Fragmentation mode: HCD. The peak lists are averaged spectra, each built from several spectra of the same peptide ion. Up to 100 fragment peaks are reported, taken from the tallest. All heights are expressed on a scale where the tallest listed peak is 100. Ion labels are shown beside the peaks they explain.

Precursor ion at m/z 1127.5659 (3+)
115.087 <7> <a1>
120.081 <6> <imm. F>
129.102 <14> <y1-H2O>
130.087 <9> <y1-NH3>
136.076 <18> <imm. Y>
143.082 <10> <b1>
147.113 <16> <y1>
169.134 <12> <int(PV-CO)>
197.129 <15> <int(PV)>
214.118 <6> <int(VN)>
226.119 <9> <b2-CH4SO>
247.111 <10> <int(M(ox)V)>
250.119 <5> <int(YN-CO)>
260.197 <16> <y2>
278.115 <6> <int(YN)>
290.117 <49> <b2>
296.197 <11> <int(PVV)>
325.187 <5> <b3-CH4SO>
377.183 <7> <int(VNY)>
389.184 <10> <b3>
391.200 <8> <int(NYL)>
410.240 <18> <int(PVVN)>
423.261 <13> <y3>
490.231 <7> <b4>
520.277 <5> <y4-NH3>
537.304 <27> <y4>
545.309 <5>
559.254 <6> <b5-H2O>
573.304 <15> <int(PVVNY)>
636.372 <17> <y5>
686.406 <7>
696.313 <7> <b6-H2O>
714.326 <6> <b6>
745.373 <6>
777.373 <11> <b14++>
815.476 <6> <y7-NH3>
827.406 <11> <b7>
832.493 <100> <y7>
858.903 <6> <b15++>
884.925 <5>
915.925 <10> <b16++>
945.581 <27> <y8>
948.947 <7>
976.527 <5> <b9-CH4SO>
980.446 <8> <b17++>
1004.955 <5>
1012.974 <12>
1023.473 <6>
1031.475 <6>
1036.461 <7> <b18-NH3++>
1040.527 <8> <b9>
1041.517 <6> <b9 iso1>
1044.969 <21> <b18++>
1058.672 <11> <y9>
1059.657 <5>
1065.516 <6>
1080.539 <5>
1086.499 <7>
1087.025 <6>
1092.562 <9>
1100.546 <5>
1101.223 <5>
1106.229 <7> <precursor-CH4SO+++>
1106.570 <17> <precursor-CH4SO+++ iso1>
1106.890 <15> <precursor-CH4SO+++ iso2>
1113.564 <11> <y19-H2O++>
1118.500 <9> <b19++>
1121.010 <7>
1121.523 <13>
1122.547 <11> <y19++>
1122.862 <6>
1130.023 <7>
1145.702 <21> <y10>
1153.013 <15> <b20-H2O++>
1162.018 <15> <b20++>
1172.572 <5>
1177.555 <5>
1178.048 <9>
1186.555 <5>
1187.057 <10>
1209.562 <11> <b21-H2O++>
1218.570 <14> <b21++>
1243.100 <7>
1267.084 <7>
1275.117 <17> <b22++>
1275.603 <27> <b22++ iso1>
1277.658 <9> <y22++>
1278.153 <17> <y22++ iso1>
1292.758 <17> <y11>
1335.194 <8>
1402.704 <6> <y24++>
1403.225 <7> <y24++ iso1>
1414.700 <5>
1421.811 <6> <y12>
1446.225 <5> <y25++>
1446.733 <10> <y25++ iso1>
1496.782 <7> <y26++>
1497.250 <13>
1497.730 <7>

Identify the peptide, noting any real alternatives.
1. (carb)-VM(ox)VTSHLGRPTEGEYNEEFSLLPVVNYLK (confidence 99%)

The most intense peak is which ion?
mz=832.493; ion=y7; description=the last 7 residues (PVVNYLK), charge 1+

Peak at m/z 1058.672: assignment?
You are looking at y9 at m/z 1058.672, which corresponds to the last 9 residues (LLPVVNYLK), charge 1+.

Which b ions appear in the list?
b1, b2, b3, b4, b6, b7, b9, b14, b15, b16, b17, b18, b19, b20, b21 and b22.